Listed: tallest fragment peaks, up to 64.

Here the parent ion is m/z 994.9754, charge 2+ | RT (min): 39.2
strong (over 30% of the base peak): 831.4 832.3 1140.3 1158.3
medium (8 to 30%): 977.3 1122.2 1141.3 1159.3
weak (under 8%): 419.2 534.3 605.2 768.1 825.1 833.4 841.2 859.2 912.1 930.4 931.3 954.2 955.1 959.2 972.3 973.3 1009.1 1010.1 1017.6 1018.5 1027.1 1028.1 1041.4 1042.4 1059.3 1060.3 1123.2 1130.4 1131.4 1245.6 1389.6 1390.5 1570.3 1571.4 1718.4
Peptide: ELDELGSDLSVPEADFPR
Confidence: high
Modified residues: none
Formula: C86H133N21O33
Theoretical neutral mass: 1987.9375 Da
Cleavages seen: 6 of 17
From protein: Aspartate--tRNA(Asp/Asn) ligase (aspS, O07683)
Position in protein: 264-281
Protein's organism: Halobacterium salinarum
Neutral mass: 1987.936 Da
Stretches of unproven order: E1-L5, G6-L9, P12-E13, A14-D15, F16-R18
Assignments: y3 419.2, y5 605.2, y7 831.4, y7 isotope 832.3, b8-H2O 841.2, y8 930.4, y8 isotope 931.3, b9-H2O 954.2, b9-H2O isotope 955.1, b9 972.3, b9 isotope 973.3, y9 1017.6, y9 isotope 1018.5, b10-H2O 1041.4, b10-H2O isotope 1042.4, b10 1059.3, b10 isotope 1060.3, b11-H2O 1140.3, b11-H2O isotope 1141.3, b11 1158.3, b11 isotope 1159.3, y13 1389.6, y13 isotope 1390.5

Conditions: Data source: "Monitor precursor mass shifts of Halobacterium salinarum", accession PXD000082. The study's record names Halobacterium salinarum and Homo sapiens. Conditions of this sample: strain: NRC-1; material: gas vesicle-depleted cell lysate; medium: complex Halobacterium medium with trace metals (CM+). Digest: trypsin. The fragmentation method was CID, and the measurements were made on LTQ Orbitrap. Fragment m/z values are accurate only to about 0.5.